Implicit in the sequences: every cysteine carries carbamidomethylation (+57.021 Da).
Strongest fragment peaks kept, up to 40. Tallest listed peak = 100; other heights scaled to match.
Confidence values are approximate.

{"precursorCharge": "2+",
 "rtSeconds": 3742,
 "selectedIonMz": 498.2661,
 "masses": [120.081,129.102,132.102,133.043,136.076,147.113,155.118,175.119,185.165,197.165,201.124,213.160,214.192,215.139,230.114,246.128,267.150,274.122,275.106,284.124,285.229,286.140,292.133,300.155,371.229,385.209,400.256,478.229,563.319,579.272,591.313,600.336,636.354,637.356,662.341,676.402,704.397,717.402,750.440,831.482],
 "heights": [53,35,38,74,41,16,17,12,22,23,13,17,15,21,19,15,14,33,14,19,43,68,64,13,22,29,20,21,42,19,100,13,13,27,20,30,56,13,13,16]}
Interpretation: KYDAIICL
Certainty: 0.99
Calculated monoisotopic mass: 994.5158 Da | Error: +1.9 ppm | Explained intensity: 44% | Bonds covered: 4 of 7 | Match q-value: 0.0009 | Residues whose order the peaks leave open: K1-A4
Identified fragments: y1 (132.10); Imm-C(cam) (133.04); Imm-Y (136.08); y2-H2O (274.12); y2 (292.13); int DAI (300.16); b4 (478.23); a5 (563.32); b5 (591.31); a6 (676.40); b6 (704.40)

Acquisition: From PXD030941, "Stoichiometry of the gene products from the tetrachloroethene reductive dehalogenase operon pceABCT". Proteins were digested with trypsin. Instrument of acquisition: Orbitrap Exploris 480.